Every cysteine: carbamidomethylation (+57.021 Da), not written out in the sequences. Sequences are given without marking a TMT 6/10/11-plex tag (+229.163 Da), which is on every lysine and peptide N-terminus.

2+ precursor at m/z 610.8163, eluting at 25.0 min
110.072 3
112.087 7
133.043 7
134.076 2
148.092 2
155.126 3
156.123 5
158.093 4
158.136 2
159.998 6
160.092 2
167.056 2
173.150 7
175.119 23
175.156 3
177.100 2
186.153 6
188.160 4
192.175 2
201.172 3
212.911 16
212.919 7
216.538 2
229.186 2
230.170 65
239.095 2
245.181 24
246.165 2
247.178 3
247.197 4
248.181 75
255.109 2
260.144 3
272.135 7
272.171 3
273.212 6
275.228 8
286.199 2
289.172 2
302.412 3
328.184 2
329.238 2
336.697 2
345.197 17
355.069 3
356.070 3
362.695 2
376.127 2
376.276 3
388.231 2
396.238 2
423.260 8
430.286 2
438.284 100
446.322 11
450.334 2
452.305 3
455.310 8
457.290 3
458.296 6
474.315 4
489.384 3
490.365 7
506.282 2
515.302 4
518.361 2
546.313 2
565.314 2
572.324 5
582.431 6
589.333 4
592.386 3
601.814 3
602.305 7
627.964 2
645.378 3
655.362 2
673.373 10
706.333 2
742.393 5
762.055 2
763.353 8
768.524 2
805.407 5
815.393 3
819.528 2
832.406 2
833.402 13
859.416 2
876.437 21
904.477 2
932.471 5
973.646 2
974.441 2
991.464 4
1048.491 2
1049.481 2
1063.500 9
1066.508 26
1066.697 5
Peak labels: y1 = 175.119; y3 = 388.231; y6 = 706.333; y7 = 763.353; y8 = 876.437; b1 = 345.197; b3 = 515.302; b4 = 572.324; b5 = 673.373; b6 = 833.402; b7 = 932.471; y1-NH3 = 158.093; y2-NH3 = 272.135; y8-NH3 = 859.416; b5-H2O = 655.362; b6-H2O = 815.393; a2 = 430.286; a5 = 645.378; a6 = 805.407; a7 = 904.477; precursor-H2O++ = 601.814; precursor-NH3++ = 602.305; imm R-NH3 = 112.087; imm C(cam) = 133.043; whole tag = 230.170
Best match: DLGGTCVNR 0.99
Modified residues: only the fixed ones | Monoisotopic mass: 1219.6182 Da | Precursor mass error: -0.1 ppm | Share of listed intensity explained: 32% | Backbone bonds with an ion: 8 of 8 | Measured neutral mass: 1219.618 Da

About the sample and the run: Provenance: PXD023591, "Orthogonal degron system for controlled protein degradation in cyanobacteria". Material from Synechococcus elongatus PCC 7942 = FACHB-805 was analysed. Sample details: strain: PCC 7942; method: TMT labelling, nanoLC-MS/MS Q Exactive HF-X, HCD DDA; mixed conditions: uninduced, 2 h induced, 4 h induced degron system (3 replicates each). enzyme=trypsin.